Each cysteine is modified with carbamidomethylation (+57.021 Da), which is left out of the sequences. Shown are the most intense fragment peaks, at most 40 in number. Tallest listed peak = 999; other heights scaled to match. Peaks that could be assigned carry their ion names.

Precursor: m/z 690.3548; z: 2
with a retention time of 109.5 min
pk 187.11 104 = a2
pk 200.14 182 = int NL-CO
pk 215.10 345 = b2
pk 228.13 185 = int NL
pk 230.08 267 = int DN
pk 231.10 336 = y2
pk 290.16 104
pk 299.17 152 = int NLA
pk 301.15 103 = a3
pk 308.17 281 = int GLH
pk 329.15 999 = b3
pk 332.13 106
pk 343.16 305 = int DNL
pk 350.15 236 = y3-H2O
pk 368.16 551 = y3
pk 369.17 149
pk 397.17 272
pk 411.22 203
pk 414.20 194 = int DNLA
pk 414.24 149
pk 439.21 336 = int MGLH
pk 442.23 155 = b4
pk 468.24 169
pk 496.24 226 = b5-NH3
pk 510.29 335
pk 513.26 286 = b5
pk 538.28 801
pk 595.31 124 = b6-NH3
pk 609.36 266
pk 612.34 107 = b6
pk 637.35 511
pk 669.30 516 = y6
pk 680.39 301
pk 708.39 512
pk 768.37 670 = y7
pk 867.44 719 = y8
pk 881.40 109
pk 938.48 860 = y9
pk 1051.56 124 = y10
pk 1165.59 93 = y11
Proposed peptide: VDNLAVVMGLHPD (0.99)
PTMs: none; Theoretical neutral mass: 1378.6915 Da; Bonds covered: 8 of 12; Protein: Sestrin-2 (SESN2, P58004); Position in protein: 76-88; Organism: Homo sapiens; Neutral mass: 1378.695 Da; Peptide ends: one end was not made by the enzyme

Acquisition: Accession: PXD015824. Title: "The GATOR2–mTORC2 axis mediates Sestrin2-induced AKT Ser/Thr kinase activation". Species: Homo sapiens. Conditions of this sample: strain: HepG2; material: cell lysate; extract: anti-Flag pull-down; time: 24 h after adenovirus. Protease used: trypsin. For these measurements the instrument was Orbitrap Fusion and fragmentation was done by HCD.